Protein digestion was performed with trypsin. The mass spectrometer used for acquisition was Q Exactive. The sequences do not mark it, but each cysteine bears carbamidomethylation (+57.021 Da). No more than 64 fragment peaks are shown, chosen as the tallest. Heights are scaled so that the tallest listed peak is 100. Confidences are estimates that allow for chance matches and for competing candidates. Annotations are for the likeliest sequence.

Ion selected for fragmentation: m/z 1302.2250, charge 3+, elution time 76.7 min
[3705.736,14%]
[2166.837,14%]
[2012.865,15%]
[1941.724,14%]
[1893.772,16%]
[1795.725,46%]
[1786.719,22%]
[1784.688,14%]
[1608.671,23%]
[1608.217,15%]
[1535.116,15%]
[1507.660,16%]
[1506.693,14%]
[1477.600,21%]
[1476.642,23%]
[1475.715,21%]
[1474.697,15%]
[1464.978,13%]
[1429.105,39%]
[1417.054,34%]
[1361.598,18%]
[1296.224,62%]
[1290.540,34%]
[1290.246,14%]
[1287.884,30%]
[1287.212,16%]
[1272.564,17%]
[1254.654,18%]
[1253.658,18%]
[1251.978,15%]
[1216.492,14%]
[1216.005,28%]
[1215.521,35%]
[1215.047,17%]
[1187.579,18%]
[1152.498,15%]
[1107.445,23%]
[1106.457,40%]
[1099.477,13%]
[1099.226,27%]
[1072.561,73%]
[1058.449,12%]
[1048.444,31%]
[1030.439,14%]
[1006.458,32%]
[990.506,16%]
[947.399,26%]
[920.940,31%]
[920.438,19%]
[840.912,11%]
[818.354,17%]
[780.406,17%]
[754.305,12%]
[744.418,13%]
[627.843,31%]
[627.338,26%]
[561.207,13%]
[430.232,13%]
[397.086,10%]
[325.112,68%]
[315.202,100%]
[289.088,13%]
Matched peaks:
  315.202 y_3
  430.232 y_4
  561.207 b_6
  627.338 y_6-H2O
  744.418 y_7
  818.354 b_8
  920.438 y_18++
  920.940 y_18++ isotope
  947.399 b_9
  1006.458 y_20++
  1030.439 b_10-H2O
  1048.444 b_10
  1072.561 y_11
  1187.579 y_12
  1215.047 y_24++
  1215.521 b_12-NH3
  1272.564 y_25++
  1296.224 precursor-H2O+++
  1417.054 b_27++
  1429.105 y_28++
  1474.697 y_15
  1608.671 y_31++
  1786.719 b_35-H2O++
  1795.725 b_35++
Proposed sequence: DASEASKEETPSEN[+0.9840]GMNN[+0.9840]GDHEVASEDGPSSVSKDPAK (leaning); or DASEASKEETPSENGMN[+0.9840]N[+0.9840]GDHEVASEDGPSSVSKDPAK (doubtful); or DASEASKEETPSEN[+0.9840]GMN[+0.9840]NGDHEVASEDGPSSVSKDPAK (doubtful)
Measured neutral mass: 3903.653 Da